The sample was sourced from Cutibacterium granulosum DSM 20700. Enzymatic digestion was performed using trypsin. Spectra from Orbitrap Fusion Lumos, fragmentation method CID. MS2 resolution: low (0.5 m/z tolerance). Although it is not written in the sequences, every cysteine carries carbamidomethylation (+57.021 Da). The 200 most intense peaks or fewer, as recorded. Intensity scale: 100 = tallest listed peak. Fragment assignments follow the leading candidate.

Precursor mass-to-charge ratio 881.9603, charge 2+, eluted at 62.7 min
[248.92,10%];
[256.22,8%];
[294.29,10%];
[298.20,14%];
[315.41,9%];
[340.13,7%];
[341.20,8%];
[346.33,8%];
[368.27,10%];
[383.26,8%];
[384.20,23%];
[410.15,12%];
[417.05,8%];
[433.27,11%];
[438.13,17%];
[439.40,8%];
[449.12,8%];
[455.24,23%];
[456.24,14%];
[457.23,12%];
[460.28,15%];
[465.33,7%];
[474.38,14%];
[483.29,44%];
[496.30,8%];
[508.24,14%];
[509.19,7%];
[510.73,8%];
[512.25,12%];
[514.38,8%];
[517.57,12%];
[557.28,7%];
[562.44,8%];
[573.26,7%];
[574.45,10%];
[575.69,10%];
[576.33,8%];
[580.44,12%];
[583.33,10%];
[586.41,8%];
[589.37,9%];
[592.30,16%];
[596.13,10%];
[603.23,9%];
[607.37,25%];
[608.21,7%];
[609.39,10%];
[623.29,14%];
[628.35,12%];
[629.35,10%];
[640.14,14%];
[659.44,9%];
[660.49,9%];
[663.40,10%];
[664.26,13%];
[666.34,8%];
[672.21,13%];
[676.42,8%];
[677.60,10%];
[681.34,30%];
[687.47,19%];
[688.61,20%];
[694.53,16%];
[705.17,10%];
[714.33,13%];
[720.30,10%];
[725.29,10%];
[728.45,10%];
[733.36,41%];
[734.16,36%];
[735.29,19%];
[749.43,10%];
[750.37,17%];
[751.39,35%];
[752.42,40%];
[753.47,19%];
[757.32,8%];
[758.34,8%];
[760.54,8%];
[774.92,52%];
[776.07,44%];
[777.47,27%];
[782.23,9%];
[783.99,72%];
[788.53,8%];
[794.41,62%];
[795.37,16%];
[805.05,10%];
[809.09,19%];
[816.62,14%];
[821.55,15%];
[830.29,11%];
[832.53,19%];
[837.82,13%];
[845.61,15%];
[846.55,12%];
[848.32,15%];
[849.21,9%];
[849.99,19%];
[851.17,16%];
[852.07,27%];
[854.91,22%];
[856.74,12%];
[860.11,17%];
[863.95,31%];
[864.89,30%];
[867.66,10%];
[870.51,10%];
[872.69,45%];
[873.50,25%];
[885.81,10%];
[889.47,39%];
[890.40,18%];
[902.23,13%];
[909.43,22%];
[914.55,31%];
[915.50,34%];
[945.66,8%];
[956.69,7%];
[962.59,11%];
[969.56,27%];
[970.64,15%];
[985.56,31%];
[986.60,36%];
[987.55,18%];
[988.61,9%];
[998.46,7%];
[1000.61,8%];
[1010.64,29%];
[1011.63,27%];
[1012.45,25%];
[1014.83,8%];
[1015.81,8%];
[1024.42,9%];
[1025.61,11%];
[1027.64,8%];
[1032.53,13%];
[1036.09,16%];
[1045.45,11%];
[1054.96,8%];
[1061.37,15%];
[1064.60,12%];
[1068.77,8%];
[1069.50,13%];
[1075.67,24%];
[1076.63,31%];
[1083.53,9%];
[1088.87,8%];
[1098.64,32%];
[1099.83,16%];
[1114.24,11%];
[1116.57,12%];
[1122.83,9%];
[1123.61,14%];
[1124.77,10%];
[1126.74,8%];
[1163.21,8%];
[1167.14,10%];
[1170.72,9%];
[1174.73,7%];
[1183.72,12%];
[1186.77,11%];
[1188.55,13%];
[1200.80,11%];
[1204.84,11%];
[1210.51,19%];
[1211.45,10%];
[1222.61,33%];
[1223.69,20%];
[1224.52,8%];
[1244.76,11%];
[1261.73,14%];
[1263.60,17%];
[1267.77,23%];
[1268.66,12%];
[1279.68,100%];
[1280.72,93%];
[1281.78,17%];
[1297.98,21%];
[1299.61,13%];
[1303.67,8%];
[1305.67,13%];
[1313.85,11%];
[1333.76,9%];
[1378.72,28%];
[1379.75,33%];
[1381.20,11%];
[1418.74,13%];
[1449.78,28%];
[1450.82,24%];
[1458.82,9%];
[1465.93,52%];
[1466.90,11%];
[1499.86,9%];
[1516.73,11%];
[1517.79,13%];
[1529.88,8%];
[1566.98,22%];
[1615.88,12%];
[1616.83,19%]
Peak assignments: 433.27 y_4, 580.44 y_5 +F, 681.34 y_6 +T, 794.41 y_7 +L, 909.43 y_8 +D, 1010.64 y_9 +T, 1123.61 y_10 +L, 1210.51 y_11 +S, 1267.77 y_12 +G, 1465.93 y_14 +PT, 733.36 y_14(2+), 1566.98 y_15 +T, 783.99 y_15(2+), 298.20 b_3 +VPT, 496.30 b_5 +PT, 640.14 b_7 +GS, 969.56 b_10 +LTD, 1183.72 b_12 +LT, 1458.82 b_14 +FQ, 1529.88 b_15 +A, 1616.83 b_16 +S, 1064.60 b_11-H2O, 872.69 p-H2O(2+), 795.37 y_7 13C, 970.64 b_10 13C, 1124.77 y_10 13C, 1211.45 y_11 13C, 1268.66 y_12 13C, 1466.90 y_14 13C
What it could be:
1. VPTPTGSLTDLTFQASK - 90%
Modified residues: none | Mass error: -5.0 ppm | Matched intensity: 19% | Bonds covered: 14 of 16 | Species: Cutibacterium granulosum | Precursor neutral mass: 1761.906 Da